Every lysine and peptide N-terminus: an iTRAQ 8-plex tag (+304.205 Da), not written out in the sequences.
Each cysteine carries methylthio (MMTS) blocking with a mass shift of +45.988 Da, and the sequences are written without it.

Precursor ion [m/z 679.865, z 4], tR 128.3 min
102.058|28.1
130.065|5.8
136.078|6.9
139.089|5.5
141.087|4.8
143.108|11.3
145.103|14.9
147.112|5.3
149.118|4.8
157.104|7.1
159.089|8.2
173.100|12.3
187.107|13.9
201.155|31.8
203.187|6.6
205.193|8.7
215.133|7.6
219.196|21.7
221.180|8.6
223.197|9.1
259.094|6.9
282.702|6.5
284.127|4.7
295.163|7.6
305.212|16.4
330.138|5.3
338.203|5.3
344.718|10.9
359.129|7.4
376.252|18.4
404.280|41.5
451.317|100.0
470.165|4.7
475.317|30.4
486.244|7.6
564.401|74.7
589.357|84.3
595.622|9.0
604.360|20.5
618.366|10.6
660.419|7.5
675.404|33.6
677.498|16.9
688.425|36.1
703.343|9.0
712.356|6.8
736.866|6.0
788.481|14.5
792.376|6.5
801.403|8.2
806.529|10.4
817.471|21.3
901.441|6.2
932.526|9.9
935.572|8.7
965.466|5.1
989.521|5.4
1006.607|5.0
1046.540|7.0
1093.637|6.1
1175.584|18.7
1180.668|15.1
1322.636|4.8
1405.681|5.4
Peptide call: VANVEN(deam)GGEFTISSAEEIIK 95%
PTMs: deamidation on N6; Elemental formula: C105[13C]14H194N28[15N]2O41; Explained intensity: 52%; Cleavages seen: 15 of 19; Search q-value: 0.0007; Neutral mass: 2715.431 Da; Order taken from the database: N6-G7, F10-I12, E17-I18
Fragment assignments: 451.317 = y1, 564.401 = y2, 282.702 = y2 2+, 806.529 = y4, 935.572 = y5, 1006.607 = y6, 1093.637 = y7, 1180.668 = y8, 404.280 = b1, 475.317 = b2, 589.357 = b3, 688.425 = b4, 817.471 = b5, 989.521 = b7, 1046.540 = b8, 1175.584 = b9, 1405.681 = b11-H2O, 259.094 = int. EE, 305.212 = intact tag

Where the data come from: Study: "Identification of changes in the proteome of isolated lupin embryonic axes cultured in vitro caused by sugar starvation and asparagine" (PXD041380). Species listed for the study: Lupinus albus and Lupinus mutabilis. Conditions of this sample: material: embryonic axes; time: 96 h in vitro culture; medium: Heller medium. Digested with trypsin. Data were collected on Q Exactive.